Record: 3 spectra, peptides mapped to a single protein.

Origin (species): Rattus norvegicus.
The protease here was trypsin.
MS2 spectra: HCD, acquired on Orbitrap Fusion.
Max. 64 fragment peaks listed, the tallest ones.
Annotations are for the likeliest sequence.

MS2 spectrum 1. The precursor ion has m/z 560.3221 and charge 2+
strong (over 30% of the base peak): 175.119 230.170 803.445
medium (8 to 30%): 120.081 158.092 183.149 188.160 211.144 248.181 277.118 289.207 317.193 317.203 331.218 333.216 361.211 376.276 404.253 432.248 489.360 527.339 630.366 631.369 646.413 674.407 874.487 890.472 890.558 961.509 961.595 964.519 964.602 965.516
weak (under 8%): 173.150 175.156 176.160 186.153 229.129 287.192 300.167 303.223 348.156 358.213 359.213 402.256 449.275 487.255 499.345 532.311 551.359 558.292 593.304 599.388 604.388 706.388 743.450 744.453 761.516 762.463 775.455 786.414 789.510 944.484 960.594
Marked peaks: 120.081 = F immonium, 158.092 = y1-NH3, 175.119 = y1, 229.129 = y2-NH3, 230.170 = tag ion, 289.207 = a1, 300.167 = y3-NH3, 317.193 = y3, 317.203 = b1, 348.156 = FEA internal, 358.213 = PLF internal, 487.255 = PLFE internal, 499.345 = a3, 527.339 = b3, 558.292 = PLFEA internal, 593.304 = y5, 646.413 = a4, 674.407 = b4, 706.388 = y6, 775.455 = a5, 786.414 = y7-NH3, 803.445 = b5, 874.487 = b6
Top candidate: (tmt)-SPLFEAAR, probability 99%

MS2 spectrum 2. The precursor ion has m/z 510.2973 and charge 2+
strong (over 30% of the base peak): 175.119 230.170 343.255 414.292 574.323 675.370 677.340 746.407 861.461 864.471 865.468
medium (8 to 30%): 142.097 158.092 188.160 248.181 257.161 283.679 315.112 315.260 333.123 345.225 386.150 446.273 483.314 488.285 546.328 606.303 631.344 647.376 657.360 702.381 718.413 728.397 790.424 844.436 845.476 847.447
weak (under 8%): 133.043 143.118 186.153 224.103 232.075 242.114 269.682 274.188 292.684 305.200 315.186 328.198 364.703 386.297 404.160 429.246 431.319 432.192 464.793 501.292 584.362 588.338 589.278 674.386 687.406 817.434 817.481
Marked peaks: 133.043 = C(cam) immonium, 158.092 = y1-NH3, 175.119 = y1, 230.170 = tag ion, 232.075 = AC(cam) internal, 257.161 = y2-NH3, 274.188 = y2, 315.112 = AC(cam)T-H2O internal, 315.260 = a1, 328.198 = y3-NH3, 333.123 = AC(cam)T internal, 343.255 = b1, 345.225 = y3, 386.297 = a2, 404.160 = AC(cam)TA internal, 414.292 = b2, 429.246 = y4-NH3, 432.192 = C(cam)TAV internal, 446.273 = y4, 501.292 = p-H2O(2+), 546.328 = a3, 574.323 = b3, 589.278 = y5-NH3, 606.303 = y5, 647.376 = a4, 657.360 = b4-H2O, 675.370 = b4, 677.340 = y6, 718.413 = a5, 728.397 = b5-H2O, 746.407 = b5, 817.481 = a6, 845.476 = b6
Top candidate: (tmt)-LAC(cam)TAVR, probability 99%

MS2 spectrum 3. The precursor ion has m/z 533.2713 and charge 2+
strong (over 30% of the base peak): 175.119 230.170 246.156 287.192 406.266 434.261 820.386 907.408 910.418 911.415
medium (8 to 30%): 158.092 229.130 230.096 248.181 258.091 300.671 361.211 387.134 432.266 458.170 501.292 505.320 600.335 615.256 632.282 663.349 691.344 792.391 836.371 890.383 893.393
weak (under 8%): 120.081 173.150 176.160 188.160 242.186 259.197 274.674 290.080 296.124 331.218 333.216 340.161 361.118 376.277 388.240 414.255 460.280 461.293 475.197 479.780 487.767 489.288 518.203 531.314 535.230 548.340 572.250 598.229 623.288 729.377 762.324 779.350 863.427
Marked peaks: 120.081 = F immonium, 158.092 = y1-NH3, 175.119 = y1, 229.130 = y2-NH3, 230.096 = PC(cam)-CO internal, 230.170 = tag ion, 246.156 = y2, 258.091 = PC(cam) internal, 259.197 = a1, 287.192 = b1, 290.080 = C(cam)E internal, 361.118 = C(cam)EA internal, 387.134 = PC(cam)E internal, 406.266 = a2, 434.261 = b2, 458.170 = PC(cam)EA internal, 518.203 = y4-NH3, 531.314 = b3, 535.230 = y4, 615.256 = y5-NH3, 632.282 = y5, 663.349 = a4, 691.344 = b4, 762.324 = y6-NH3, 779.350 = y6, 792.391 = a5, 820.386 = b5
Top candidate: (tmt)-GFPC(cam)EAR, probability 99%

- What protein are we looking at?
  Huntingtin (Htt, P51111).